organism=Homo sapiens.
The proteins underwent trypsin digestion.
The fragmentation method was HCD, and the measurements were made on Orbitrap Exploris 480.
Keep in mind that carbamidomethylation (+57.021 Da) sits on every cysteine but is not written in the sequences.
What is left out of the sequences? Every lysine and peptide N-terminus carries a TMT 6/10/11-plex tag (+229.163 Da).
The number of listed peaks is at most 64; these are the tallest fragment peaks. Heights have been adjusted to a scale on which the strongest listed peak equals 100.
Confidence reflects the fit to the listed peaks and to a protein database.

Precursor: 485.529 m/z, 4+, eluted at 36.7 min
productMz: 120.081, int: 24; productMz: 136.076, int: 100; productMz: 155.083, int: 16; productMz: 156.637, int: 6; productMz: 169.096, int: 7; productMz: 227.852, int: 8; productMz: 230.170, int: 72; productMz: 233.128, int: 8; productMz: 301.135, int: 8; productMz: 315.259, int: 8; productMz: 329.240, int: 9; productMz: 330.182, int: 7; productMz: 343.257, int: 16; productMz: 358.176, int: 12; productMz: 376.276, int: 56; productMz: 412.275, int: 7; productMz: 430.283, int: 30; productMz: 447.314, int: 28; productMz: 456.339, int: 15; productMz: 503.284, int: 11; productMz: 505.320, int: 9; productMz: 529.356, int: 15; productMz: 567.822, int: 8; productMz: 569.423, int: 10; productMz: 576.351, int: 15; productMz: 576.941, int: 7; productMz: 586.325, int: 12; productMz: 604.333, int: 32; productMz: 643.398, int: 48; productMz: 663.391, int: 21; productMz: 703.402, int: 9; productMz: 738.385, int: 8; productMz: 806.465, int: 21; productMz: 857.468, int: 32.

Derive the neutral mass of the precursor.
Result 1938.087 Da; calc: (m/z − 1.00728) × 4.

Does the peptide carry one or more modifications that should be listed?
No reportable modification.

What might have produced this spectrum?
VTVNYPPYISEAK 0.99

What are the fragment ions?
136.076  imm. Y
230.170  cleaved tag
329.240  b(1)
358.176  internal YPP
376.276  y(1)
412.275  b(2)-H2O
430.283  b(2)
447.314  y(2)
529.356  b(3)
576.351  y(3)
643.398  b(4)
663.391  y(4)
806.465  b(5)